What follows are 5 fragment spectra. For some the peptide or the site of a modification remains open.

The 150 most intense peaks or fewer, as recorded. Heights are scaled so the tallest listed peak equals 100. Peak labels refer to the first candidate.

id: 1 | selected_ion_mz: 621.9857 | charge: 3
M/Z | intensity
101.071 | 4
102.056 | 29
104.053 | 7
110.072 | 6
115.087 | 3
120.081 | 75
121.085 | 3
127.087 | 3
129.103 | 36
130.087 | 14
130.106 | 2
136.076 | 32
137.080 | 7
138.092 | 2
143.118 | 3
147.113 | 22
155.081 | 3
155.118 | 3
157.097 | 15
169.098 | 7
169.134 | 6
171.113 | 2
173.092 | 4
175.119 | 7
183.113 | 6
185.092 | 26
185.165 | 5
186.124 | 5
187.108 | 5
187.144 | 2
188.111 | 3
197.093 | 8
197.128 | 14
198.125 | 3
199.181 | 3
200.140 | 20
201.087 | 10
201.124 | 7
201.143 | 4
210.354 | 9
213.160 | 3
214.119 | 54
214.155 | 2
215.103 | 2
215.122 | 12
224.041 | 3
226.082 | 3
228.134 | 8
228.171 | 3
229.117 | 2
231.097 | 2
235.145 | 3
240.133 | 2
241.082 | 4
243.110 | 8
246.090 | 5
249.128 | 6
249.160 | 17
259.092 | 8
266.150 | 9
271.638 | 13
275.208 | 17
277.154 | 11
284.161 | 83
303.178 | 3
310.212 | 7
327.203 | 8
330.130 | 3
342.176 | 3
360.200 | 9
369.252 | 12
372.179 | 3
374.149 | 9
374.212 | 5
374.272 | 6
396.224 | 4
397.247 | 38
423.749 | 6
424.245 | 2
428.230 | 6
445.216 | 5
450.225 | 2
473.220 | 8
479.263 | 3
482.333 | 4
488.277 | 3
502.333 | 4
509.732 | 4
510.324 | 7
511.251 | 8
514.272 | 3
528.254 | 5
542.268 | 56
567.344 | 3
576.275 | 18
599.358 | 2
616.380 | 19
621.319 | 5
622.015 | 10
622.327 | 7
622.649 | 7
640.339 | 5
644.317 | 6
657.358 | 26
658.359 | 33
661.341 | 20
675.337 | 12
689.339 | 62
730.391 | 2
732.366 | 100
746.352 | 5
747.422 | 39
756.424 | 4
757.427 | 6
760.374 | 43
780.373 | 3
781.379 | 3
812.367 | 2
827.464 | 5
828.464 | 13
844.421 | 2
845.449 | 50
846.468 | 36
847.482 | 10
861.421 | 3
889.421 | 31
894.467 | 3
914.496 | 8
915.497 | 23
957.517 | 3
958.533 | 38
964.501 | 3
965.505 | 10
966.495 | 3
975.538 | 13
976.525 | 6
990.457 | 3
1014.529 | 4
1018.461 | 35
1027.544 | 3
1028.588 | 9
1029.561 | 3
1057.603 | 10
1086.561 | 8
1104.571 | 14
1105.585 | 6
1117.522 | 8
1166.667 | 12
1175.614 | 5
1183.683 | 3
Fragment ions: 120.081 [imm F] | 689.339 [b5] | 542.268 [b4] | 760.374 [b6] | 747.422 [y6] | 129.103 [y1-H2O] | 1018.461 [b8] | 889.421 [b7] | 102.056 [imm E] | 147.113 [y1] | 661.341 [a5] | 616.380 [y5] | 275.208 [y2] | 130.087 [y1-NH3] | 1104.571 [y9] | 975.538 [y8] | 271.638 [b4++] | 374.149 [internal-MNQ] | 1086.561 [y9-H2O] | 1117.522 [b9] | 473.220 [internal-VMNQ] | 104.053 [imm M] | 423.749 [y7++] | 428.230 [b3] | 374.272 [y3] | 1175.614 [y10] | 445.216 [b7++] | 374.212 [y6++] | 502.333 [y4] | 509.732 [b8++] | 101.071 [imm Q] | 861.421 [a7] | 781.379 [y13-H2O++] | 372.179 [b6-NH3++] | 330.130 [internal-AEE] | 479.263 [y8-H2O++] | 514.272 [a4] | 957.517 [y8-H2O] | 121.085 [imm F 13C] | 488.277 [y8++] | 342.176 [internal-NQV] | 130.106 [y1-H2O 13C] | 599.358 [y5-NH3] | 730.391 [y6-NH3]
ID: RQE(+14.02)NFAEEVMNQVKK
Match confidence: 0.50
Competing matches: R(+14.02)QENFAEEVMNQVKK, 0.40
Protein: Elongation factor Ts (tsf, P80700) | Position in protein: 279-293

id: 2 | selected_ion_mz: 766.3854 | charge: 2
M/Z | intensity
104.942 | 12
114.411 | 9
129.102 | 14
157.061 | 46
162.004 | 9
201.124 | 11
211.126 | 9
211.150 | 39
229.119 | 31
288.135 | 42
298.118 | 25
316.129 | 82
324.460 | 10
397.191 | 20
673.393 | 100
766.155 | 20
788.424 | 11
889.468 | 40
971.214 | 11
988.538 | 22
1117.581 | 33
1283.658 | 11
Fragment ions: 673.393 [y6] | 316.129 [b2] | 288.135 [a2] | 889.468 [y8] | 1117.581 [y10] | 229.119 [internal-VE] | 298.118 [b2-H2O] | 988.538 [y9] | 397.191 [b3-H2O] | 129.102 [y1-H2O] | 788.424 [y7] | 201.124 [internal-VT]
ID: EWVEVTDPE(+14.02)TGKK
Match confidence: 0.80
Competing matches: EWVEVTDPETGK(+14.02)K, 0.05; another sequence or form, 0.15
Protein: Leucine--tRNA ligase (leuS, P36430) | Position in protein: 470-482

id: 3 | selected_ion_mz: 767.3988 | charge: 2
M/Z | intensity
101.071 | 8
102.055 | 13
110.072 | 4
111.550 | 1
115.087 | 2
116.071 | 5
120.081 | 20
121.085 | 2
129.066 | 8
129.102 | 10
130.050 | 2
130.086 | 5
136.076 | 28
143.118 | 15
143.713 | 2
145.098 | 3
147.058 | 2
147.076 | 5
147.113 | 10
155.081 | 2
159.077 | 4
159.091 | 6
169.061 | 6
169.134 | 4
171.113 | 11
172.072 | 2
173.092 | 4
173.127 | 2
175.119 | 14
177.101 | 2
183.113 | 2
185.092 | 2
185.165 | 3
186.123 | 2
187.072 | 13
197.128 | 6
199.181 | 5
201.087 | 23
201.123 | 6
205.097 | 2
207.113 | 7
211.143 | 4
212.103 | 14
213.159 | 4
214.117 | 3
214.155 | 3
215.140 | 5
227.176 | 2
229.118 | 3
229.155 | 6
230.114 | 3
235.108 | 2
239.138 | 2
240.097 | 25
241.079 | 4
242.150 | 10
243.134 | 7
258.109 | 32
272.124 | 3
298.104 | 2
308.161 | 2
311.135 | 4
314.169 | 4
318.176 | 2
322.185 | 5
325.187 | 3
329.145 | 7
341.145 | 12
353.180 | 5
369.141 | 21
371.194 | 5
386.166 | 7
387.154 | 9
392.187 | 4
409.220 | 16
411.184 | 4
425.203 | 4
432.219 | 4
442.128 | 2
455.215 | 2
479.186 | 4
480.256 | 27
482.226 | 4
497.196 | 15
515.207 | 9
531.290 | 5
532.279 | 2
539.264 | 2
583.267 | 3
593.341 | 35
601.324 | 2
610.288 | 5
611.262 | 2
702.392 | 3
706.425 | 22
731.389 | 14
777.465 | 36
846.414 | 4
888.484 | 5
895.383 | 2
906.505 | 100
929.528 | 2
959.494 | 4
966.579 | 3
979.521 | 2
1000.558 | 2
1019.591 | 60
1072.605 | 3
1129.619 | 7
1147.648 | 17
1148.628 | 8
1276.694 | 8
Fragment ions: 906.505 [y8] | 1019.591 [y9] | 777.465 [y7] | 593.341 [y5] | 258.109 [b3] | 480.256 [y4] | 240.097 [b3-H2O] | 201.087 [internal-AE] | 706.425 [y6] | 369.141 [b4-H2O] | 120.081 [imm F] | 1147.648 [y10] | 409.220 [y3] | 497.196 [b5-H2O] | 175.119 [y1] | 187.072 [b2] | 102.055 [a1] | 242.150 [internal-QI] | 515.207 [b5] | 387.154 [b4] | 101.071 [imm Q] | 129.066 [internal-GA] | 1276.694 [y11] | 386.166 [internal-GAEQ] | 329.145 [internal-AEQ] | 207.113 [internal-SF-CO] | 243.134 [internal-IE] | 169.061 [b2-H2O] | 215.140 [internal-IE-CO] | 371.194 [internal-EQI] | 353.180 [internal-EQI-H2O] | 199.181 [internal-IL-CO] | 322.185 [y2] | 610.288 [b6-H2O] | 311.135 [internal-AEQ-H2O] | 241.079 [b3-NH3] | 173.092 [internal-AE-CO] | 314.169 [internal-IEA] | 159.077 [a2] | 214.155 [internal-QI-CO] | 230.114 [a3] | 611.262 [b6-NH3] | 235.108 [internal-SF] | 227.176 [internal-IL] | 121.085 [imm F 13C]
ID: Q(+0.98)GAEQIEAILASFR
Match confidence: 0.99
Competing matches: none
PTMs: deamidation on Q1 | Mass error: -0.3 ppm | Intensity explained: 68% | Protein: Phosphoglucomutase (pgcA, P18159) | Position in protein: 467-480

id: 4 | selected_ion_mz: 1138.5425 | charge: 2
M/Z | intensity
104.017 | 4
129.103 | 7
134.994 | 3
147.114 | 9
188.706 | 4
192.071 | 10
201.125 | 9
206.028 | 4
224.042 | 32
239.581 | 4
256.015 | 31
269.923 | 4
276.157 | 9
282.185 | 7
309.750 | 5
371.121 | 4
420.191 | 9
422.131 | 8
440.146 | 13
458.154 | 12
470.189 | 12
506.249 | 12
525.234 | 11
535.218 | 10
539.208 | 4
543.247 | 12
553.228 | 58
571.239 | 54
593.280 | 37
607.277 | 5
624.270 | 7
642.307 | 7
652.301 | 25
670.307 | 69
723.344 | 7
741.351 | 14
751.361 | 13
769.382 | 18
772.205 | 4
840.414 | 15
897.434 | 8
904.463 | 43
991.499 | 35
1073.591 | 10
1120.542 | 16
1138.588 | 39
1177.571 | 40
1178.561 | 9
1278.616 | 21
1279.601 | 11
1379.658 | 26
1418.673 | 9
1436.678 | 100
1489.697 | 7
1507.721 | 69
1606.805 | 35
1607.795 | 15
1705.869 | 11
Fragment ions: 1436.678 [y14] | 670.307 [b7] | 1507.721 [y15] | 553.228 [b6-H2O] | 571.239 [b6] | 904.463 [y8] | 1177.571 [y11] | 593.280 [y5] | 991.499 [y9] | 1606.805 [y16] | 1379.658 [y13] | 652.301 [b7-H2O] | 1278.616 [y12] | 769.382 [b8] | 1120.542 [y10] | 840.414 [b9] | 1607.795 [y16 13C] | 440.146 [b5-H2O] | 751.361 [b8-H2O] | 506.249 [y4] | 458.154 [b5] | 543.247 [a6] | 1705.869 [y17] | 201.125 [internal-SL] | 276.157 [y2] | 147.114 [y1] | 1418.673 [y14-H2O] | 897.434 [b10] | 129.103 [y1-H2O] | 1489.697 [y15-H2O] | 371.121 [b4]
ID: N(-17.03)GTDSLVVAGTTGESPTLSTEEK
Match confidence: 0.70
Competing matches: another sequence or form, 0.30

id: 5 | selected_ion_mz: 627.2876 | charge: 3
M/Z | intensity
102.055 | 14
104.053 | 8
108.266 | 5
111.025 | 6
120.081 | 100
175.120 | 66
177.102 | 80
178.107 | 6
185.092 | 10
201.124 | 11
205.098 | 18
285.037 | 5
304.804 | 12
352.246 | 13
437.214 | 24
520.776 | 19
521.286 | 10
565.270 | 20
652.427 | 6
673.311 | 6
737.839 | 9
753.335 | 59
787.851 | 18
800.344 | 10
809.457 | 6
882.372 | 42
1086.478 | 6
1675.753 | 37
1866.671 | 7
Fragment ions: 120.081 [imm F] | 177.102 [a2] | 175.120 [y1] | 753.335 [y6] | 882.372 [y7] | 1675.753 [y14] | 437.214 [y3] | 565.270 [y4] | 205.098 [b2] | 787.851 [y13++] | 102.055 [imm E] | 800.344 [b7] | 104.053 [imm M] | 178.107 [a2 13C]
ID: GFTTELEVVEGMQFDR, carrying a sodium ion in place of a proton (+21.982 Da) at an undetermined site
Match confidence: 0.90
Competing matches: none

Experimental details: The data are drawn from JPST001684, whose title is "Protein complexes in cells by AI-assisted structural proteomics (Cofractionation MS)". Sampled organism(s): Bacillus subtilis subsp. subtilis str. 168. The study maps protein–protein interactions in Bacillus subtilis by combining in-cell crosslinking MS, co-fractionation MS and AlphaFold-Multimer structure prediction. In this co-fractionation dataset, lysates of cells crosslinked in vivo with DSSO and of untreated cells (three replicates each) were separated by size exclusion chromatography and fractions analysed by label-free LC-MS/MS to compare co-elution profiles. Digested with trypsin. The peptides were measured on Q Exactive.